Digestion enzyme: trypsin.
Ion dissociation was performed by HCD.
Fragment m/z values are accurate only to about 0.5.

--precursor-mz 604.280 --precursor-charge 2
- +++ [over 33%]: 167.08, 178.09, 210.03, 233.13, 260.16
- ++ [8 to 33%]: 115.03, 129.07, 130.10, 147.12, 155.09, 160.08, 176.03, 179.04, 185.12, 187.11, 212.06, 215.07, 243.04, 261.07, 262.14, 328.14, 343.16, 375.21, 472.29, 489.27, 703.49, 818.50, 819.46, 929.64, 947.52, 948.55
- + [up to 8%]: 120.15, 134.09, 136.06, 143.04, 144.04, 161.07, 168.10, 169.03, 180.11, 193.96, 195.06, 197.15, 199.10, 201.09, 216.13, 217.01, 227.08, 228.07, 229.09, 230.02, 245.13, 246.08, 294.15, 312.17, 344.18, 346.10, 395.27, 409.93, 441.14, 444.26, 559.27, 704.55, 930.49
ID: EMEDTLNDLK (confidence 99%)
Mods: none
Elemental formula: C49H82N12O21S
Calculated mass: 1206.5438 Da
Share of listed intensity explained: 31%
Order taken from the database: E1-M2, T5-L6
What each peak is:
y_1-H2O: 129.07
y_1: 147.12
a_2: 233.13
b_2-H2O: 243.04
y_2: 260.16
b_2: 261.07
y_6-H2O^2+: 343.16
y_3: 375.21
y_4-NH3: 472.29
y_4: 489.27
y_6: 703.49
y_6 isotope: 704.55
y_7: 818.50
y_7 isotope: 819.46
y_8: 947.52
y_8 isotope: 948.55